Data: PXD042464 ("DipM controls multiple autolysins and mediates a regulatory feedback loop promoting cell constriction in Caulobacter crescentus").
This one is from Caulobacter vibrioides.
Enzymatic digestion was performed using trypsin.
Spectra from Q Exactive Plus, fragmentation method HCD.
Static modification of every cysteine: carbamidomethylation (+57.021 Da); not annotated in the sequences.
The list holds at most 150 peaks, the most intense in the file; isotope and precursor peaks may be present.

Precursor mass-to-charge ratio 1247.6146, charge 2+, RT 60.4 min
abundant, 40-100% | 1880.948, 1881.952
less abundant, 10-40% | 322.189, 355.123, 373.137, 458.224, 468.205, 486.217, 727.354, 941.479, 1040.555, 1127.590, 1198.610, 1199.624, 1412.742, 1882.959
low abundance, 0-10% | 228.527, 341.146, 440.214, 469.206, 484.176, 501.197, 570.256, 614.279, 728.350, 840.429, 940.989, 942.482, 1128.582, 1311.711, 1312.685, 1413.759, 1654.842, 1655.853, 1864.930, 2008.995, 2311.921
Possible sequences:
  EGADIQPENQTLASVTIQNYFR: 99%
Calculated mass: 2493.2136 Da
Explained intensity: 90%
Backbone bonds with an ion: 13 of 21
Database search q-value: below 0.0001
Source protein: Protein translocase subunit SecA (secA, B8H392)
Location: 351-372
Order not fixed by the main ion series: E1-D4, P7-E8, N9-Q10, Q18-Y20, F21-R22
Peak annotations: 322.189 -> y2 | 727.354 -> y5 | 840.429 -> y6 | 941.479 -> y7 | 1040.555 -> y8 | 1127.590 -> y9 | 1198.610 -> y10 | 1311.711 -> y11 | 1412.742 -> y12 | 1654.842 -> y14 | 1880.948 -> y16 | 940.989 -> y16^2+ | 2008.995 -> y17 | 373.137 -> b4 | 486.217 -> b5 | 614.279 -> b6 | 355.123 -> b4-H2O | 468.205 -> b5-H2O | 458.224 -> a5 | 341.146 -> int(PEN) | 469.206 -> int(QPEN) | 570.256 -> int(PENQT) | 942.482 -> y7 isotope | 1199.624 -> y10 isotope | 1655.853 -> y14 isotope | 1881.952 -> y16 isotope | 1882.959 -> y16 2nd isotope